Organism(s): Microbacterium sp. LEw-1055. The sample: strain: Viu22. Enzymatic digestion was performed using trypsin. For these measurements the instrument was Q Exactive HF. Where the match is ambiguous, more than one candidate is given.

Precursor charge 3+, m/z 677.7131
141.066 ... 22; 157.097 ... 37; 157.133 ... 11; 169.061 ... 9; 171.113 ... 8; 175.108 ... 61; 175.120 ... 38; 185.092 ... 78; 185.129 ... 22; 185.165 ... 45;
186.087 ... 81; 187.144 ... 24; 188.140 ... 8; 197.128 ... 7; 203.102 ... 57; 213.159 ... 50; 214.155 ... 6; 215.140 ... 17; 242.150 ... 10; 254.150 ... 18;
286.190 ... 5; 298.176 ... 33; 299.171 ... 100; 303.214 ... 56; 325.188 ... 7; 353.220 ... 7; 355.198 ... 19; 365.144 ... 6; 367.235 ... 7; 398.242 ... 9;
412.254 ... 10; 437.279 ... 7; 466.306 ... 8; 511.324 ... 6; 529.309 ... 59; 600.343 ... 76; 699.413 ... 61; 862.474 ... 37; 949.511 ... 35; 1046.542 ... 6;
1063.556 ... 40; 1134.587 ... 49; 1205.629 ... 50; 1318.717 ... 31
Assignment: TTLGQLVLAANSYVAPEKR - high, 99%
PTMs: none | Formula: C90H151N25O28 | Monoisotopic mass: 2030.1160 Da | Mass error: +0.7 ppm | Bonds covered: 12 of 18 | Precursor neutral mass: 2030.117 Da | Residues whose order the peaks leave open: L3-V7, P16-E17
Fragment ions: 157.133 int LA-CO | 171.113 int LG | 175.108 a2 | 175.120 y1 | 185.092 b2-H2O | 185.129 int LA | 185.165 int LV-CO | 186.087 int GQ | 187.144 int TL-CO | 197.128 int TL-H2O | 203.102 b2 | 213.159 int LV | 214.155 int QL-CO | 215.140 int TL | 242.150 int QL | 286.190 y2-NH3 | 298.176 b3-H2O | 299.171 int LGQ | 303.214 y2 | 355.198 b4-H2O | 365.144 int NSY | 398.242 int GQLV | 412.254 int LGQL | 529.309 y4 | 600.343 y5 | 699.413 y6 | 862.474 y7 | 949.511 y8 | 1046.542 y9-NH3 | 1063.556 y9 | 1134.587 y10 | 1205.629 y11 | 1318.717 y12